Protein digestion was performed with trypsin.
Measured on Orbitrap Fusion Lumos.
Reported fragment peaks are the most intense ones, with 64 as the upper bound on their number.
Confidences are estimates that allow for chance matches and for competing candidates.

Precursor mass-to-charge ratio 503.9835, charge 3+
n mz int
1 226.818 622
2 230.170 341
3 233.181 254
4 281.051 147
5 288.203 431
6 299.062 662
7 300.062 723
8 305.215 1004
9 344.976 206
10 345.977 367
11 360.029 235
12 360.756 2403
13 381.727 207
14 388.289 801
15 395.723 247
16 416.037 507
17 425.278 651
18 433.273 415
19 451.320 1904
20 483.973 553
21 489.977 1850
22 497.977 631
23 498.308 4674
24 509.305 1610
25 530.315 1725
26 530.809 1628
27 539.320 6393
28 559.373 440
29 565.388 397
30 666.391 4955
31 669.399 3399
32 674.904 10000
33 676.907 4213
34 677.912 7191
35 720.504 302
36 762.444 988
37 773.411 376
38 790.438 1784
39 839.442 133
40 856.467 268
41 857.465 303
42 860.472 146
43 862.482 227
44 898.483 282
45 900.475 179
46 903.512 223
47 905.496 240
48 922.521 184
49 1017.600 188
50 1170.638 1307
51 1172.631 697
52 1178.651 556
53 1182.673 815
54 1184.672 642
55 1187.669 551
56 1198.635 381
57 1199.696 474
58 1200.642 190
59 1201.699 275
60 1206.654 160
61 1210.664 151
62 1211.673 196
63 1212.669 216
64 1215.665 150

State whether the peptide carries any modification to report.
Yes. Present: a TMTpro tag on the N-terminus and a TMTpro tag on K7.

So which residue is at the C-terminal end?
Lysine, K.

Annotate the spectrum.
498.308 [precursor-NH3+++] | 360.756 [y3++] | 451.320 [y1+] | 790.438 [b4+] | 530.315 [b6++] | 305.215 [intact tag] | 762.444 [a4+] | 425.278 [y4++] | 497.977 [precursor-H2O+++] | 773.411 [b4-NH3+] | 720.504 [y3+] | 395.723 [b4++]

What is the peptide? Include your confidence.
* [TMTpro]-AREELRK[TMTpro] - 0.90

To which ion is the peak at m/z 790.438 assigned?
Peak m/z 790.438 -> b4+: the first 4 residues (AREE), charge 1+.

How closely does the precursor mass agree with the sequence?
Error in ppm: +0.2 (calculated m/z 503.9834).

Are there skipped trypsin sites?
Count: 2. Location: after R2 and R6.

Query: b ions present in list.
b4 and b6.